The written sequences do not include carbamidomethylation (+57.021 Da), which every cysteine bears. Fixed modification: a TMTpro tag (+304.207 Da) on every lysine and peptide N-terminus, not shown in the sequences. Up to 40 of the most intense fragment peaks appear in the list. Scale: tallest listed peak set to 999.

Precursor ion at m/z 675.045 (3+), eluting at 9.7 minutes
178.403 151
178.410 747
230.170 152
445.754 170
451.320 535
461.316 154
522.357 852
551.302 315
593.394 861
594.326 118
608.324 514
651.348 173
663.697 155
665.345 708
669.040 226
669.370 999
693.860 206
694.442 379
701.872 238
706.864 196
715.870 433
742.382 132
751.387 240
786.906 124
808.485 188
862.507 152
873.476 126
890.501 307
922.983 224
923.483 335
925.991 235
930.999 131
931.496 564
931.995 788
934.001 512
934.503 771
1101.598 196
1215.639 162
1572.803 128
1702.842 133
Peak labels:
m/z 451.320: y1
m/z 522.357: y2
m/z 593.394: y3
m/z 694.442: y4
m/z 808.485: y5
m/z 461.316: b1
m/z 890.501: b6
m/z 445.754: b6^2
m/z 1101.598: b8
m/z 551.302: b8^2
m/z 1215.639: b9
m/z 608.324: b9^2
m/z 665.345: b10^2
m/z 715.870: b11^2
m/z 751.387: b12^2
m/z 1572.803: b13
m/z 786.906: b13^2
m/z 873.476: b6-NH3
m/z 706.864: b11-H2O^2
m/z 742.382: b12-H2O^2
m/z 862.507: a6
m/z 669.040: precursor-H2O^3
m/z 669.370: precursor-NH3^3
Candidate peptides:
1) RPSASSPNNNTAAK | 99%
Mods: only the fixed ones | Chemical formula: C72[13C]14H145N23[15N]4O28 | Matched intensity: 59% | Protein: Lysine-specific demethylase PHF2 (PHF2, O75151) | Position in protein: 1054-1067 | Measured neutral mass: 2022.113 Da

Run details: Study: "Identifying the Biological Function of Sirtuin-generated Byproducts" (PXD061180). Biological source: Homo sapiens. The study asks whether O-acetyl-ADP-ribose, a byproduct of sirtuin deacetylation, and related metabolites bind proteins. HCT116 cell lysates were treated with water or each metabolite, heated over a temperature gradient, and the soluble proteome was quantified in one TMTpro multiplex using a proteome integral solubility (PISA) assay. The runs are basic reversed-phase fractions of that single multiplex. Proteolytic enzyme: trypsin. Measured on Orbitrap Fusion Lumos (HCD).